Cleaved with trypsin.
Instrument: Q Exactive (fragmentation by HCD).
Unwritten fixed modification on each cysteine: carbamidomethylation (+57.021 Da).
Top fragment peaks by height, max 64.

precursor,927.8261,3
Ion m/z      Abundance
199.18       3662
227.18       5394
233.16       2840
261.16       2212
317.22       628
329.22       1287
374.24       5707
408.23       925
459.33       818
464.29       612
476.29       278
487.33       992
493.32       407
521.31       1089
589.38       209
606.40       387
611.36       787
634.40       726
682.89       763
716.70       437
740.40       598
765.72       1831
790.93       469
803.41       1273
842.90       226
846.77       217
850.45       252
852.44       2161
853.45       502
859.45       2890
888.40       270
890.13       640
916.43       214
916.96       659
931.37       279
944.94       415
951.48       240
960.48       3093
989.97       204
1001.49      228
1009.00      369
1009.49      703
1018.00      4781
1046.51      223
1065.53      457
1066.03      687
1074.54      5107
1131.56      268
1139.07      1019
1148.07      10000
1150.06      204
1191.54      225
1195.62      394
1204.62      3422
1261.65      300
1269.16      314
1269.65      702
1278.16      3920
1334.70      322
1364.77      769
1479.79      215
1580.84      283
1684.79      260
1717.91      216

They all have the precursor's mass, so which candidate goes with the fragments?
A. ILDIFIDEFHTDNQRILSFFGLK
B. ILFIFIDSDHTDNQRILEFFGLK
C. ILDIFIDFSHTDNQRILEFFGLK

Answer: B, ILFIFIDSDHTDNQRILEFFGLK. The counts of b and y ions that match are 7 for A, 24 for B and 15 for C.

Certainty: high
Assigned peaks: 199.18 -> a2; 227.18 -> b2; 233.16 -> LF-CO internal; 261.16 -> LF internal; 317.22 -> y3; 374.24 -> b3; 408.23 -> FIF internal; 459.33 -> a4; 464.29 -> y4; 487.33 -> b4; 521.31 -> LFIF internal; 606.40 -> a5; 611.36 -> y5; 634.40 -> b5; 682.89 -> y11++; 740.40 -> y6; 790.93 -> y13++; 803.41 -> y20+++; 850.45 -> y14-H2O++; 852.44 -> y21+++; 859.45 -> y14++; 890.13 -> y22+++; 916.96 -> y15++; 951.48 -> y16-H2O++; 960.48 -> y16++; 1009.00 -> y17-H2O++; 1009.49 -> y17-NH3++; 1018.00 -> y17++; 1065.53 -> y18-H2O++; 1066.03 -> y18-NH3++; 1074.54 -> y18++; 1139.07 -> y19-H2O++; 1148.07 -> y19++; 1204.62 -> y20++; 1261.65 -> b21++; 1269.65 -> y21-NH3++; 1278.16 -> y21++; 1334.70 -> y22++; 1364.77 -> y11; 1479.79 -> y12; 1580.84 -> y13; 1717.91 -> y14